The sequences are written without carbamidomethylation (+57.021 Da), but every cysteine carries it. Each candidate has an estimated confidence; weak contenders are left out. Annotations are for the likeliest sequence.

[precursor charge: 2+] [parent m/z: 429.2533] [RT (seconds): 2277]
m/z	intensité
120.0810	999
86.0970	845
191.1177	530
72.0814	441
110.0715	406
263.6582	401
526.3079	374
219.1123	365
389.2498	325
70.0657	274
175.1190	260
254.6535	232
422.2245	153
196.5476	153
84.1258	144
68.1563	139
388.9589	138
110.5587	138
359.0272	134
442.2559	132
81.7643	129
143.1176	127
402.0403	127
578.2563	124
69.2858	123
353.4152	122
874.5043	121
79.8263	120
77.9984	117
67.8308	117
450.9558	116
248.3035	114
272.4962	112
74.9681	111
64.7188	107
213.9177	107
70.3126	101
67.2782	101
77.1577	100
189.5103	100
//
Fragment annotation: 86.0970 Imm-L/I, 110.0715 Imm-H, 120.0810 Imm-F, 175.1190 y1, 191.1177 a2, 219.1123 b2, 254.6535 y4-18(2+), 263.6582 y4(2+), 389.2498 y3, 526.3079 y4
Best hit: FALHTLR - 90%
Modified residues: none; Chemical formula: C40H64N12O9; Explained intensity: 53%; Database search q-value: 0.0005; Source protein: Cytochrome P450 2J6-like (LOC115591998, A0A671W4V2); Order not fixed by the main ion series: F1-A2, T5-L6

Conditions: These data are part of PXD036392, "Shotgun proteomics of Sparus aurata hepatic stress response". Sample from Sparus aurata. Sample conditions: material: liver; trial: net handling; time: 45 days. Proteins were subjected to digestion with trypsin. Instrument = Q Exactive.